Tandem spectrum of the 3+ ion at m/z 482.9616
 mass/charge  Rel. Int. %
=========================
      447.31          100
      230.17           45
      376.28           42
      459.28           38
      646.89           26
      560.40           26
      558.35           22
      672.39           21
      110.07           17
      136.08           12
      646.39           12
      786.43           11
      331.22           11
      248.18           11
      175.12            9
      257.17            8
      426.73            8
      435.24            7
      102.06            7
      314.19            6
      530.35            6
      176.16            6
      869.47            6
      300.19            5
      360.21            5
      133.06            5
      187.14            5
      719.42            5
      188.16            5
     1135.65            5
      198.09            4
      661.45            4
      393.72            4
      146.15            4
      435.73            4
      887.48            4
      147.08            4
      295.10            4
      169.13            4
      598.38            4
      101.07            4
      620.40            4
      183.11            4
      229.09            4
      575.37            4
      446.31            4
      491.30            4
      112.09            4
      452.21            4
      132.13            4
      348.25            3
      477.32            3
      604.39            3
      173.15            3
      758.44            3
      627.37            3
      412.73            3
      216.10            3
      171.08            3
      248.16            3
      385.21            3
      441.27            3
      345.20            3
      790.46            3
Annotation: y1 +K[TMT6plex] at 376.28; y2 +A at 447.31; y3 +I at 560.40; y4 +T at 661.45; b1 +[TMT6plex]-T at 331.22; b2 +Q at 459.28; b3 +V at 558.35; b4 +N at 672.39; b5 +N at 786.43; b6 +T at 887.48; b2-H2O at 441.27; b6-H2O at 869.47; a3 at 530.35; a5 at 758.44; internal NT-H2O at 198.09; internal NT at 216.10; internal NN at 229.09; immonium Q at 101.07; cleaved tag at 230.17
First choice: [TMT6plex]-TQVNNTIAK[TMT6plex] 99%
Modifications: a TMT 6/10/11-plex tag on the N-terminus and a TMT 6/10/11-plex tag on K9; Bond coverage: 8 of 8; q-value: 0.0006; Protein: Reticulon (rtn3, I3J7G1)

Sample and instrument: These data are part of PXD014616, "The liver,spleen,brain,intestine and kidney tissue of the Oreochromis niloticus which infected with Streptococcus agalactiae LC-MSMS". Species of origin: Oreochromis niloticus niloticus. Sample details: fraction: 5. enzyme=trypsin. MS instrument: Q Exactive | fragmentation: HCD.